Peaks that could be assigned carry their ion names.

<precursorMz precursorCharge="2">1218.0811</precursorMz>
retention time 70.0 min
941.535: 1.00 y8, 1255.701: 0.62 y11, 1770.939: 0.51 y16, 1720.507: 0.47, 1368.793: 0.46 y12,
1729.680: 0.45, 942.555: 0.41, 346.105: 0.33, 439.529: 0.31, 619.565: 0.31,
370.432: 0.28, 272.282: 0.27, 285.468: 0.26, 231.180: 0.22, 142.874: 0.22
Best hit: YEGEGEGTDEISLNPEVNLLTR
Confidence: 0.60
Competing matches: something else - 0.40
Neutral mass: 2434.148 Da

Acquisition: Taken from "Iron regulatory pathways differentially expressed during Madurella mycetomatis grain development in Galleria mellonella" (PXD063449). organism=Madurella mycetomatis. Sample conditions: strain: MM55; material: mycelia; treatment: iron limitation; time: 7 days; medium: iron-deplete yeast nitrogen base with glucose and glutamine, pH 6.5; extract: SDS lysate, FASP tryptic digest. Peptides were generated by digestion with trypsin. Instrument: Q Exactive; fragmentation: HCD.